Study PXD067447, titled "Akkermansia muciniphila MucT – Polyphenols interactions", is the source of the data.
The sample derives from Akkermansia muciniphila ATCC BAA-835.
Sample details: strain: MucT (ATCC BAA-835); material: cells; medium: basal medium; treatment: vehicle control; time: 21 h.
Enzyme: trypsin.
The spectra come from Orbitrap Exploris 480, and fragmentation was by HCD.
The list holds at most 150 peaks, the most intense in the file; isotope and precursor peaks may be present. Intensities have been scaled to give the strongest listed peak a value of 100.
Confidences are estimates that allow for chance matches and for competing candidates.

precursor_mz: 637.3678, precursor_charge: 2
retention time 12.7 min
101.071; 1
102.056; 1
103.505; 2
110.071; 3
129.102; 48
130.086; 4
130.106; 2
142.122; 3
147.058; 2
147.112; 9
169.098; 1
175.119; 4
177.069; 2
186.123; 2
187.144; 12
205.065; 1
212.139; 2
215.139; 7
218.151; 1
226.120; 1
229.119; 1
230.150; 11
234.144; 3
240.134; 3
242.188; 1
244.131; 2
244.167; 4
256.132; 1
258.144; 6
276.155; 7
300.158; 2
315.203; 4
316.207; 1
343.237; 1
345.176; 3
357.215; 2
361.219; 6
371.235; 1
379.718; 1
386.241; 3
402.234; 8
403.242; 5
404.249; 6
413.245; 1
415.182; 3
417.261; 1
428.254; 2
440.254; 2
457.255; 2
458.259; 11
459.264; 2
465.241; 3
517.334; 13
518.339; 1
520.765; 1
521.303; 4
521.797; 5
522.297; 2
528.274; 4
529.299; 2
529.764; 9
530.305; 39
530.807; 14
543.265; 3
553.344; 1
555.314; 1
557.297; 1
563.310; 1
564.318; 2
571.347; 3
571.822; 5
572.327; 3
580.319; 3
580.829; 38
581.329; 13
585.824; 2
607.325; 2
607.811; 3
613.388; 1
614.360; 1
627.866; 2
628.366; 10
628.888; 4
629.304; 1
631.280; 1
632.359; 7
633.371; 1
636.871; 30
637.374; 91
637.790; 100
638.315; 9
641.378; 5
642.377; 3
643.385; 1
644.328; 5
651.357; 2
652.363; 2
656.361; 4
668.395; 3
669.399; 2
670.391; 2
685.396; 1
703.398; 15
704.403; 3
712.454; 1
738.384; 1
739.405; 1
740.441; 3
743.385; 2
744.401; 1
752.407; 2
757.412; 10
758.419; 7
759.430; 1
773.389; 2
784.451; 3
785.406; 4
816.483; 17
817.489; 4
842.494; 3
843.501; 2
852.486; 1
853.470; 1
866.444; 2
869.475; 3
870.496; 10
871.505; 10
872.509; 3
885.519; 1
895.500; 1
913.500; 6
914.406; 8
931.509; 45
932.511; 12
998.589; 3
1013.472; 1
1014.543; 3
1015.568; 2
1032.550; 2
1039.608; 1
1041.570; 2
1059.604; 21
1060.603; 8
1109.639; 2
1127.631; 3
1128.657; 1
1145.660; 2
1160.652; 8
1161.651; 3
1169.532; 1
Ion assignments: y1 at 147.112 | y2 at 276.155 | y3 at 404.249 | y4 at 517.334 | y5 at 632.359 | y6 at 703.398 | y7 at 816.483 | y8 at 931.509 | y9 at 1059.604 | y9^2 at 530.305 | y10 at 1160.652 | y10^2 at 580.829 | b2 at 215.139 | b3 at 343.237 | b4 at 458.259 | b5 at 571.347 | b7 at 757.412 | b8 at 870.496 | b9 at 998.589 | b10 at 1127.631 | b10^2 at 564.318 | y1-18 at 129.102 | y1-17 at 130.086 | y2-18 at 258.144 | y3-18 at 386.241 | y8-18 at 913.500 | y8-18^2 at 457.255 | y9-18^2 at 521.303 | y9-17^2 at 521.797 | y10-18^2 at 571.822 | b4-18 at 440.254 | b7-18 at 739.405 | b8-18 at 852.486 | b8-17 at 853.470 | b10-18^2 at 555.314 | a2 at 187.144 | a8 at 842.494 | precursor-18^2 at 628.366 | precursor^2 at 637.374 | internal TK-18 at 212.139 | internal DL at 229.119 | internal TK at 230.150 | internal LK at 242.188 | internal KD at 244.131 | internal TKD at 345.176 | internal KDL at 357.215 | internal DLAD at 415.182 | Imm-E at 102.056 | y1-18 iso1 at 130.106 | b4 iso1 at 459.264 | y4 iso1 at 518.339 | y9-17^2 iso1 at 522.297 | y9^2 iso1 at 530.807 | y10-18^2 iso1 at 572.327 | y10^2 iso1 at 581.329 | y6 iso1 at 704.403 | b7 iso1 at 758.419 | y7 iso1 at 817.489 | a8 iso1 at 843.501 | b8 iso1 at 871.505 | b8 iso2 at 872.509 | y8 iso1 at 932.511 | y9 iso1 at 1060.603 | y10 iso1 at 1161.651
Leading candidate: ITKDLADLKEK
Chance of being right: 90%
Intensity explained: 64%
Source protein: Chaperone protein ClpB (clpB, B2UQD4)
Protein positions: 443-453
Protein's organism: Akkermansia muciniphila